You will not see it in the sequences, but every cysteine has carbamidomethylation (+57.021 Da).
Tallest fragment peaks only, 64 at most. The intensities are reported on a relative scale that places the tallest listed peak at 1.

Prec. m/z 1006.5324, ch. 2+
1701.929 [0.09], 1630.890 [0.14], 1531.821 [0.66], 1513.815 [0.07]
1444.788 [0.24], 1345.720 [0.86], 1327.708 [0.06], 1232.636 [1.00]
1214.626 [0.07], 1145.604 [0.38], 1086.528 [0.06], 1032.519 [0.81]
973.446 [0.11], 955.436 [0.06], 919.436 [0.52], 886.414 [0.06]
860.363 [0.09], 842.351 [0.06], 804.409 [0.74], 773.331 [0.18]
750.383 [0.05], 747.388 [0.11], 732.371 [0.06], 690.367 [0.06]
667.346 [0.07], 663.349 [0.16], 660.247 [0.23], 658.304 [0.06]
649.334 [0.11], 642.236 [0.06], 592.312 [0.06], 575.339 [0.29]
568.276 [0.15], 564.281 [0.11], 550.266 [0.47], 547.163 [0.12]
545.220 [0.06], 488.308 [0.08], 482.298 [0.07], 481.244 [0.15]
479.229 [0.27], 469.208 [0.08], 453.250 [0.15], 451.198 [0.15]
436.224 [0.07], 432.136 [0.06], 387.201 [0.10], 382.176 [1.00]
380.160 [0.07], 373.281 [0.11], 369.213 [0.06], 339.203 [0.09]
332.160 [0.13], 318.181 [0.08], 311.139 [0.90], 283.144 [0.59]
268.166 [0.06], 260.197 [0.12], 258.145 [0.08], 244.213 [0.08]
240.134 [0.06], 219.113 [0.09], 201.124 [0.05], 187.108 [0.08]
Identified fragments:
m/z 1232.636: y12
m/z 382.176: b3
m/z 311.139: b2
m/z 1345.720: y13
m/z 1032.519: y10
m/z 804.409: y8
m/z 1531.821: y15
m/z 283.144: a2
m/z 919.436: y9
m/z 550.266: b5-H2O
m/z 1145.604: y11
m/z 575.339: y5
m/z 1444.788: y14
m/z 453.250: a4
m/z 568.276: b5
m/z 481.244: b4
m/z 1630.890: y16
m/z 260.197: y2
m/z 373.281: y3
m/z 649.334: b6-H2O
m/z 747.388: y7
m/z 1701.929: y17
m/z 219.113: int(FA)
m/z 318.181: int(FAV)
m/z 258.145: int(AVS)
m/z 187.108: int(VS)
m/z 488.308: y4
m/z 1513.815: y15-H2O
m/z 1214.626: y12-H2O
m/z 667.346: b6
m/z 240.134: int(AVS-H2O)
m/z 690.367: y6
m/z 1327.708: y13-H2O
m/z 201.124: int(LS)
Best candidate: YFAVSVLSIIDGGDSDILK [confident]
Elemental formula: C92H146N20O30 | Calculated monoisotopic mass: 2011.0514 Da | Precursor mass error: -0.6 ppm | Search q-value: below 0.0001 | Protein: 60S ribosomal protein L30, putative (EHI_065740, C4LZZ0) | Protein positions: 88-106 | Protein's organism: Entamoeba histolytica | Precursor neutral mass: 2011.050 Da

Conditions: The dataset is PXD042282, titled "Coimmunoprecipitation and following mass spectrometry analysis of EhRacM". Biological source: Entamoeba histolytica HM-1:IMSS. Conditions of this sample: strain: HM-1:IMSS; material: trophozoites; genotype: empty vector (pEhEx-HA mock); treatment: DSP crosslinking; medium: BIS medium; extract: anti-HA co-immunoprecipitation eluate. Digestion of the proteins employed trypsin. The mass spectrometer was Orbitrap Fusion Lumos.